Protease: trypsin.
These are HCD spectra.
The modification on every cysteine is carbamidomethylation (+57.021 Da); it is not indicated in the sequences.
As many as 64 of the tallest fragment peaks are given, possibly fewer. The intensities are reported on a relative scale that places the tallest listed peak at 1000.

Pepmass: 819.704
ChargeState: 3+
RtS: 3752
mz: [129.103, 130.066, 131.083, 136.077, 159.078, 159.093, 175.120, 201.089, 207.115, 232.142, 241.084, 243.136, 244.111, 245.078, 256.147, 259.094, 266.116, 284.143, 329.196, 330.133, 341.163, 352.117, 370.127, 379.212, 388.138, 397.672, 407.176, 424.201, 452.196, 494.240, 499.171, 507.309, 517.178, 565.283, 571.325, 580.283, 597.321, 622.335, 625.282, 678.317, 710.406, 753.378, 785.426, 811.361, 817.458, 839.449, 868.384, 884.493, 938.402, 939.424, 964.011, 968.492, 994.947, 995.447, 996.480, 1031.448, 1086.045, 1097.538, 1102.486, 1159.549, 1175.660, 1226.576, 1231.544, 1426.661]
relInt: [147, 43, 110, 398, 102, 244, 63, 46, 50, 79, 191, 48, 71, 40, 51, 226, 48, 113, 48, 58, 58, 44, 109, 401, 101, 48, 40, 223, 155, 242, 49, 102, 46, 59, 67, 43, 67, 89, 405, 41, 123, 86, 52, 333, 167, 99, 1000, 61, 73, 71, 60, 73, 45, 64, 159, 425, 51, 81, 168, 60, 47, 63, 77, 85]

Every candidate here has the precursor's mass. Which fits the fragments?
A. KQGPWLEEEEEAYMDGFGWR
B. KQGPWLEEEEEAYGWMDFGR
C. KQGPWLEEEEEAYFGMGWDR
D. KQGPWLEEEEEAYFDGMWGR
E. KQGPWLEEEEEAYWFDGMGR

The answer is KQGPWLEEEEEAYGWMDFGR, option B.

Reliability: high, 99%
Annotated peaks: 136.077 imm(Y), 159.093 imm(W), 175.120 y1, 201.089 internal EA, 232.142 y2, 241.084 internal EE-H2O, 243.136 internal LE, 244.111 internal GW, 256.147 internal PW-CO, 259.094 internal EE, 284.143 internal PW, 330.133 internal EEA, 341.163 internal GPW, 370.127 internal EEE-H2O, 379.212 y3, 388.138 internal EEE, 397.672 y6-NH3^2, 407.176 internal YGW, 494.240 y4, 517.178 internal EEEE, 597.321 b5, 625.282 y5, 678.317 b11^2, 710.406 b6, 811.361 y6, 839.449 b7, 868.384 y7, 968.492 b8, 1031.448 y8, 1097.538 b9, 1102.486 y9, 1226.576 b10, 1426.661 b12